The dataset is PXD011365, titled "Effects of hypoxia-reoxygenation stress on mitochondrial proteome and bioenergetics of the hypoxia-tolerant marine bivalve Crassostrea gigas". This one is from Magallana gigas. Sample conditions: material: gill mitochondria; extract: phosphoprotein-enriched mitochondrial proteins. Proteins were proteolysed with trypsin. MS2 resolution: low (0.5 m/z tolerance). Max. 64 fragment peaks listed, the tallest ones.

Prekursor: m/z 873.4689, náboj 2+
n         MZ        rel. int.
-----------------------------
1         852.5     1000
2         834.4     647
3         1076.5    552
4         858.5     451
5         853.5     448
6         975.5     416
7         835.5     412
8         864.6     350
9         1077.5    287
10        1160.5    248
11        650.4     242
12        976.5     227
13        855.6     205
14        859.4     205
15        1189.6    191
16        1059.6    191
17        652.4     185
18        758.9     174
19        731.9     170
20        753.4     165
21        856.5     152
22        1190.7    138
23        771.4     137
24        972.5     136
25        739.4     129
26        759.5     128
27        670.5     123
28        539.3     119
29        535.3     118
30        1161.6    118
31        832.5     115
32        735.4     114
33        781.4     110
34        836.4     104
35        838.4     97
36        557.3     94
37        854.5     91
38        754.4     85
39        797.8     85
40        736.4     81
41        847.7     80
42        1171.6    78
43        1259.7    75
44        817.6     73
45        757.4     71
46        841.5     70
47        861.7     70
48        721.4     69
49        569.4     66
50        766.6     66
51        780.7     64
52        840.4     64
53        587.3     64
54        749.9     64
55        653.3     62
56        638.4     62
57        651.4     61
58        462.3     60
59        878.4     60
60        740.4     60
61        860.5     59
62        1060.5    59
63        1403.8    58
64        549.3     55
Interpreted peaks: 462.3 (y(4)), 549.3 (y(5) +S), 650.4 (y(6) +T), 975.5 (y(9) +VPE), 1076.5 (y(10) +T), 1189.6 (y(11) +L), 766.6 (y(14)++ +NDL), 557.3 (b(5)), 670.5 (b(6) +L), 771.4 (b(7) +T), 1059.6 (y(10)-NH3), 1171.6 (y(11)-H2O), 757.4 (y(14)-H2O++), 539.3 (b(5)-H2O), 652.4 (b(6)-H2O), 753.4 (b(7)-H2O), 852.5 (b(8)-H2O), 864.6 (precursor-H2O++), 651.4 (y(6) M+1), 853.5 (b(8)-H2O M+1), 976.5 (y(9) M+1), 1060.5 (y(10)-NH3 M+1), 1077.5 (y(10) M+1), 1190.7 (y(11) M+1)
Putative peptide: TINDLLTVPETSSLSR (confident, 99%)
Molecular formula: C74H128N20O28
Calculated monoisotopic mass: 1744.9207 Da
Error: +1.5 ppm
Bonds covered: 7 of 15
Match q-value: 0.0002
Observed mass: 1744.923 Da